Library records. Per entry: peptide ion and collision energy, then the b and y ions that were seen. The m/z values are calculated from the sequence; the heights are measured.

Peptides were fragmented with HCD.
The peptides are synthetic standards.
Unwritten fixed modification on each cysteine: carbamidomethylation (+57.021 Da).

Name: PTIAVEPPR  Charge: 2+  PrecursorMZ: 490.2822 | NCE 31
(175.119 160) [y1]
(199.108 519) [b2]
(299.171 20) [y5 2+]
(312.192 180) [b3]
(369.224 619) [y3]
(383.229 240) [b4]
(391.232 10) [y7 2+]
(441.756 10) [y8 2+]
(482.297 50) [b5]
(498.267 320) [y4]
(597.336 519) [y5]
(611.340 30) [b6]
(668.373 999) [y6]
(781.457 789) [y7]
(882.504 420) [y8]

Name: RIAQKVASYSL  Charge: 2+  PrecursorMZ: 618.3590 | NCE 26
(132.102 118) [y1]
(219.134 697) [y2]
(270.192 118) [b2]
(341.230 145) [b3]
(348.729 92) [b6 2+]
(382.197 302) [y3]
(384.248 118) [b7 2+]
(427.764 171) [b8 2+]
(469.229 105) [y4]
(469.288 486) [b4]
(509.296 999) [b9 2+]
(540.266 250) [y5]
(552.812 986) [b10 2+]
(597.383 368) [b5]
(639.335 79) [y6]
(696.452 736) [b6]
(767.489 644) [b7]
(854.521 329) [b8]
(1017.584 263) [b9]
(1079.609 39) [y10]
(1104.616 26) [b10]

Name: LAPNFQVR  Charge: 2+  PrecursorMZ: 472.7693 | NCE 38
(175.119 979) [y1]
(185.128 180) [b2]
(274.187 130) [y2]
(380.709 240) [y6 2+]
(402.246 160) [y3]
(549.314 500) [y4]
(663.357 999) [y5]
(760.410 689) [y6]

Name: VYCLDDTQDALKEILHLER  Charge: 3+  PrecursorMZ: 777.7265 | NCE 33
(175.119 211) [y1]
(263.139 394) [b2]
(277.656 28) [y4 2+]
(304.162 113) [y2]
(417.246 211) [y3]
(423.170 352) [b3]
(519.309 70) [y8 2+]
(554.305 366) [y4]
(575.851 14) [y9 2+]
(611.369 113) [y10 2+]
(667.389 324) [y5]
(668.883 84) [y11 2+]
(732.912 84) [y12 2+]
(780.473 253) [y6]
(783.436 436) [y13 2+]
(840.949 408) [y14 2+]
(898.463 999) [y15 2+]
(909.515 408) [y7]
(955.005 971) [y16 2+]
(1035.020 943) [y17 2+]
(1037.610 324) [y8]
(1116.552 169) [y18 2+]
(1150.694 197) [y9]
(1221.731 141) [y10]
(1336.758 141) [y11]
(1464.817 42) [y12]

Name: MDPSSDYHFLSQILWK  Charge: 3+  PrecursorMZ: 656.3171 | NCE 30
(147.113 190) [y1]
(247.075 480) [b2]
(333.192 490) [y2]
(446.276 190) [y3]
(559.360 80) [y4]
(586.335 110) [y9 2+]
(667.866 190) [y10 2+]
(687.419 40) [y5]
(725.380 60) [y11 2+]
(768.896 240) [y12 2+]
(774.451 260) [y6]
(812.412 539) [y13 2+]
(860.938 999) [y14 2+]
(887.535 260) [y7]
(918.452 120) [y15 2+]
(1034.603 300) [y8]
(1171.662 120) [y9]
(1334.726 20) [y10]

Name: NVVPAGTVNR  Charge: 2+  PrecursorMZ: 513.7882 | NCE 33
(175.119 20) [y1]
(214.119 410) [b2]
(313.187 130) [b3]
(357.698 180) [y7 2+]
(407.233 30) [y8 2+]
(546.299 70) [y5]
(617.337 80) [y6]
(714.389 999) [y7]
(813.458 160) [y8]

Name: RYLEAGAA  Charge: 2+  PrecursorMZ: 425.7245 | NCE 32
(161.092 130) [y2]
(218.114 20) [y3]
(281.653 30) [b4 2+]
(317.171 30) [b5 2+]
(320.172 20) [b2]
(433.256 70) [b3]
(562.298 390) [b4]
(633.336 110) [b5]
(690.357 999) [b6]
(761.394 200) [b7]

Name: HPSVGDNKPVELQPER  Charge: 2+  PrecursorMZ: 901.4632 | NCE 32
(175.119 80) [y1]
(235.119 999) [b2]
(401.214 180) [y3]
(421.219 40) [b4]
(529.273 40) [y4]
(593.268 60) [b6]
(642.357 120) [y5]
(771.400 60) [y6]
(784.407 190) [y14 2+]
(832.934 619) [y15 2+]
(967.521 559) [y8]
(1095.616 80) [y9]
(1209.659 200) [y10]
(1381.707 120) [y12]
(1480.775 170) [y13]
(1567.807 300) [y14]

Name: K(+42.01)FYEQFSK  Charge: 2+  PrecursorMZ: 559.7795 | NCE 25
(147.113 80) [y1]
(234.145 120) [y2]
(318.181 390) [b2]
(381.213 90) [y3]
(481.245 80) [b3]
(509.272 80) [y4]
(638.314 220) [y5]
(738.346 30) [b5]
(801.378 999) [y6]
(885.414 20) [b6]
(948.446 310) [y7]

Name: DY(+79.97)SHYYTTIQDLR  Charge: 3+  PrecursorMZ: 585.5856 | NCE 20
(175.119 30) [y1]
(266.148 100) [y4 2+]
(288.203 240) [y2]
(322.690 150) [y5 2+]
(359.064 40) [b2]
(373.214 140) [y6 2+]
(403.230 190) [y3]
(423.738 80) [y7 2+]
(455.144 90) [b6 2+]
(505.668 160) [b7 2+]
(531.289 999) [y4]
(556.192 120) [b8 2+]
(583.155 30) [b4]
(612.734 40) [b9 2+]
(644.373 320) [y5]
(676.763 30) [b10 2+]
(698.846 130) [y11 2+]
(734.277 100) [b11 2+]
(745.420 200) [y6]
(746.218 30) [b5]
(846.468 120) [y7]
(909.281 80) [b6]
(1010.329 90) [b7]
(1111.377 150) [b8]
(1224.461 40) [b9]

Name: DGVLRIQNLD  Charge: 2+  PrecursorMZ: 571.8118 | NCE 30
(134.045 60) [y1]
(173.056 90) [b2]
(247.129 230) [y2]
(272.124 330) [b3]
(361.172 60) [y3]
(385.208 30) [b4]
(391.730 60) [b7 2+]
(448.751 310) [b8 2+]
(489.230 30) [y4]
(505.293 130) [b9 2+]
(541.309 190) [b5]
(602.314 10) [y5]
(654.393 150) [b6]
(758.416 140) [y6]
(782.452 450) [b7]
(871.500 370) [y7]
(896.495 999) [b8]
(970.568 10) [y8]
(1009.579 40) [b9]

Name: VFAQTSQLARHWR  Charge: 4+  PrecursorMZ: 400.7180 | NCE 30
(175.119 999) [y1]
(247.144 187) [b2]
(363.201 125) [y5 2+]
(419.743 312) [y6 2+]
(483.773 437) [y7 2+]
(527.289 375) [y8 2+]
(577.812 624) [y9 2+]
(641.842 187) [y10 2+]
(677.360 187) [y11 2+]

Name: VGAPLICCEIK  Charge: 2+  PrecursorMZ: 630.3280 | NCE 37
(147.113 210) [y1]
(157.097 999) [b2]
(228.134 160) [b3]
(260.197 220) [y2]
(325.187 40) [b4]
(389.239 70) [y3]
(438.271 40) [b5]
(516.764 330) [y8 2+]
(549.270 270) [y4]
(709.301 719) [y5]
(711.386 20) [b7]
(822.385 859) [y6]
(935.469 440) [y7]
(1032.522 300) [y8]
(1103.559 20) [y9]
(1160.580 70) [y10]